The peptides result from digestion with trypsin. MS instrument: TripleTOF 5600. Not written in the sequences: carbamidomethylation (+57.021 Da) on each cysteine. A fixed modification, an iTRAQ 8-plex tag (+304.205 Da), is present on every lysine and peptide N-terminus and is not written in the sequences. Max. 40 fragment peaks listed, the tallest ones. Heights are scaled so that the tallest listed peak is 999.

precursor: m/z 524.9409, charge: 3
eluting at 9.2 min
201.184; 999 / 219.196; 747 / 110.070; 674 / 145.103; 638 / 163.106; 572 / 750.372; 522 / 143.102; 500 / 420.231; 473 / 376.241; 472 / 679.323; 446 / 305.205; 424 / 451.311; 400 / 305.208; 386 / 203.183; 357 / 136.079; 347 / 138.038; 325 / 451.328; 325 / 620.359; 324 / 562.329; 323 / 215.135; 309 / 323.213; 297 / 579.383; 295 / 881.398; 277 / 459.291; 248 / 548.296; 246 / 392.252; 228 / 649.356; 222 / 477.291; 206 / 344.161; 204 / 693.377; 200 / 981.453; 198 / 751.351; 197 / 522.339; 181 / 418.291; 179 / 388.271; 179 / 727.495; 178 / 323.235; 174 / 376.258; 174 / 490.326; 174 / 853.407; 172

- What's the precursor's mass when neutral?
  1571.801 Da, calculated as (m/z − 1.00728) × 3.

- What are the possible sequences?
  DGSDAMLQK
P(correct): 0.99
Could also be: -

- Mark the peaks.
  a1+ = 392.252, b1+ = 420.231, y1+ = 451.311, y2+ = 579.383, b4+ = 679.323, b5+ = 750.372, a6+ = 853.407, b6+ = 881.398

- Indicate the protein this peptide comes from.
  X8 domain-containing protein (Ahy_A01g000202, A0A445EJJ4), residues 28 to 36; it is shared, with other genes numbering 1.